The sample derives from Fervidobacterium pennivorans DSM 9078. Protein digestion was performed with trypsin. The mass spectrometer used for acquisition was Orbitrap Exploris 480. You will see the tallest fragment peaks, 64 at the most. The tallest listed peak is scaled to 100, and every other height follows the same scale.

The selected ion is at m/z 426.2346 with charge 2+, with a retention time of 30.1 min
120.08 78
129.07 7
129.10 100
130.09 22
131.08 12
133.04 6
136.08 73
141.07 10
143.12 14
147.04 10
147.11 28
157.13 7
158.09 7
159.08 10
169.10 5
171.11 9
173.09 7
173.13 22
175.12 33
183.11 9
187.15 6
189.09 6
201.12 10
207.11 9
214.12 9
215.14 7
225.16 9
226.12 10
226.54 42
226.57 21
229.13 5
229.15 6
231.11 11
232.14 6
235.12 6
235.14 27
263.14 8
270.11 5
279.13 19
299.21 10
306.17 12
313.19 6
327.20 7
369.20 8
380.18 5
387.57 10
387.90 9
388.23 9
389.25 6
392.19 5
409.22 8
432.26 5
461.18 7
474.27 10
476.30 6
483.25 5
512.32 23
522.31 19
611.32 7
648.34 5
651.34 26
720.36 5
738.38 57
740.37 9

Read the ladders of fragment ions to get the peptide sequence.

The neutral mass of the precursor (m/z 426.2346, 2+) is 850.455 Da.

y ladder as read from the C-terminus, with water plus a proton (19.018) as the base:
y1 175.12: +156.10 = R
y3 409.22: +234.10 = a gap that could be A + Y, or F + S, or H + P
y4 522.31: +113.09 = L/I
y5 651.34: +129.03 = E
y6 738.38: +87.04 = S
Beyond the last y ion, up to the whole peptide (MH+): 113.08 = L/I

Partial sequence: LSEL<gap 234.10>R. Leu and Ile weigh the same, so both are written L.

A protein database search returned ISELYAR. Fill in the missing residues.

234.10 Da is YA, whose residues add up to 234.100.
Peptide mass: 850.455 Da (calculated).

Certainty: 95%
Peak identities: 136.08 (immonium Y), 158.09 (y1-NH3), 173.13 (a2), 175.12 (y1), 183.11 (b2-H2O), 201.12 (b2), 229.13 (y2-NH3), 392.19 (y3-NH3), 409.22 (y3), 522.31 (y4), 651.34 (y5), 720.36 (y6-H2O), 738.38 (y6)